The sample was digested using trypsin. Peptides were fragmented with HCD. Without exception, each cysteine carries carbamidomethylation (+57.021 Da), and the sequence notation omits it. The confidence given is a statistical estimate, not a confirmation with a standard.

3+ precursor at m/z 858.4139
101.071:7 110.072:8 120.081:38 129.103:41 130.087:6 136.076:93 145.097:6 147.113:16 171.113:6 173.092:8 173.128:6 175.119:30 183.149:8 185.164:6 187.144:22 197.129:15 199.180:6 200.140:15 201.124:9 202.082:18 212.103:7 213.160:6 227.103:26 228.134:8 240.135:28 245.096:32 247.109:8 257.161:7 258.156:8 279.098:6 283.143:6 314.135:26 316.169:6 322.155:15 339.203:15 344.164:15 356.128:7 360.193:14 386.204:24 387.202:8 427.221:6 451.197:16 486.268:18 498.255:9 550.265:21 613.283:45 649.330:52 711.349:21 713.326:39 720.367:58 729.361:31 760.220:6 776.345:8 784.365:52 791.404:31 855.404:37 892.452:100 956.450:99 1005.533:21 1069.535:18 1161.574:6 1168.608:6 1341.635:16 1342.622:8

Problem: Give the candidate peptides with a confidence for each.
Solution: EKQPM[Oxidation]VPESLADYITAAYVEM[Oxidation]R
Posterior probability: 99%

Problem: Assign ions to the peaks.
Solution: imm. Q 101.071, imm. Y 136.076, y1 175.119, b2-18 240.135, y2-64 258.156, int PES 314.135, y2 322.155, int PM[Oxidation]V 344.164, b3 386.204, y3-64 387.202, int PESL 427.221, y3 451.197, y4-64 486.268, int PESLA 498.255, y4 550.265, int PESLAD 613.283, y5-64 649.330, b6-18 711.349, y5 713.326, y6-64 720.367, b6 729.361, y6 784.365, y7-64 791.404, y7 855.404, y8-64 892.452, y8 956.450, y9-64 1005.533, y9 1069.535, y10-64 1168.608, b12 1341.635

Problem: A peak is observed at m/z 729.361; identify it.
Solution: m/z 729.361 = b6; the first 6 residues (EKQPMV), charge 1+.